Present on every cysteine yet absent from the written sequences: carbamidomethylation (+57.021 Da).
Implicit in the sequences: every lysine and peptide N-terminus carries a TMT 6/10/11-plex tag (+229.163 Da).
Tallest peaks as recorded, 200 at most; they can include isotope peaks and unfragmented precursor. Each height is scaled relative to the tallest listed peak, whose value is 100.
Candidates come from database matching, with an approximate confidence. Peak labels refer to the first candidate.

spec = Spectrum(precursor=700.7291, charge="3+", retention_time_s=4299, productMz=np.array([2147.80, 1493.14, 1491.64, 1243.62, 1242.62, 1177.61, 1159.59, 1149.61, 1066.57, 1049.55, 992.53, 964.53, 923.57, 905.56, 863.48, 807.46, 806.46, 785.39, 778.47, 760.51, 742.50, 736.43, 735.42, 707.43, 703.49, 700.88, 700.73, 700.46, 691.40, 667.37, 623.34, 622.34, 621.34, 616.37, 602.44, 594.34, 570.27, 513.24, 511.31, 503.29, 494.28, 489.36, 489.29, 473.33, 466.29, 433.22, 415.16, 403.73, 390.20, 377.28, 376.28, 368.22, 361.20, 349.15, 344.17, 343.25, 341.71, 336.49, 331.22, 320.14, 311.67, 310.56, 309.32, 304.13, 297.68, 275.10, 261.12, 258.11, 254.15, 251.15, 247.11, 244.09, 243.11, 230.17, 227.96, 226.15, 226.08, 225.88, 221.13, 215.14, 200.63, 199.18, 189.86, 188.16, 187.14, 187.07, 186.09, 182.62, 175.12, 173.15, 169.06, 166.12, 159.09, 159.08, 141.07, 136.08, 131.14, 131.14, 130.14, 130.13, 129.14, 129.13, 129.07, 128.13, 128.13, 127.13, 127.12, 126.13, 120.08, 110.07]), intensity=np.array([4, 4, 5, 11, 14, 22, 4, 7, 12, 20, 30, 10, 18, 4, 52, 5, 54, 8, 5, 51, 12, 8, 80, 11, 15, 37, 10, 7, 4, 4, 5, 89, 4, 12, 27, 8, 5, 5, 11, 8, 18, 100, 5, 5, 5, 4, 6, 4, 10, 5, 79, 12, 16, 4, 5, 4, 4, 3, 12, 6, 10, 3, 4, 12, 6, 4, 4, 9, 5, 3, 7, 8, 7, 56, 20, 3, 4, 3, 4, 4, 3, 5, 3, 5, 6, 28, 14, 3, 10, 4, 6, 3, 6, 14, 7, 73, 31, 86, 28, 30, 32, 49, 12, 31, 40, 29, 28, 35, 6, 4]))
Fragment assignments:
126.13	reporter ion
127.12	reporter ion
127.13	reporter ion
128.13	reporter ion
128.13	reporter ion
129.07	internal-AG
129.13	reporter ion
129.14	reporter ion
130.13	reporter ion
130.14	reporter ion
131.14	reporter ion
131.14	reporter ion
136.08	immonium Y
141.07	internal-GT-18
159.08	internal-GT
169.06	internal-GE-18
186.09	internal-GQ
187.07	internal-GE
187.14	internal-TL-28
215.14	internal-TL
226.08	internal-GEG-18
230.17	tag ion
244.09	internal-GEG
258.11	internal-AGE
331.22	b1
349.15	internal-GQY
376.28	y1
377.28	y1 isotope
466.29	a2
489.36	y2
494.28	b2
594.34	a3
602.44	y3
622.34	b3
623.34	b3 isotope
700.73	p^3
703.49	y4
707.43	a4
735.42	b4
736.43	b4 isotope
742.50	y5-18
760.51	y5
778.47	a5
806.46	b5
807.46	b5 isotope
863.48	b6
905.56	y6-18
923.57	y6
964.53	a7
992.53	b7
1049.55	b8
1149.61	a9
1159.59	b9-18
1177.61	b9
Best candidate: TYQLAGEGQYGTLLK [confident, 99%]
Chemical formula: C90[13C]8H156N20[15N]2O28
Calculated monoisotopic mass: 2099.1669 Da
Precursor error: -0.7 ppm
Share of listed intensity explained: 79%
Cleavages seen: 14 of 14
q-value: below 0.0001
Species: Drosophila melanogaster
Measured neutral mass: 2099.165 Da
Order not fixed by the main ion series: none

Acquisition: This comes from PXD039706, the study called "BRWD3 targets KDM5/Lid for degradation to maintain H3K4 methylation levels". This sample is of Drosophila melanogaster origin. Sample details: material: embryos; time: 18-24 h after egg laying; extract: anti-HA immunoprecipitation; mixed conditions: BRWD3-HA IP and Oregon-R control IP, 3 replicates each. Proteolysis was carried out with trypsin. Precursors were fragmented using HCD; instrument: Orbitrap Fusion.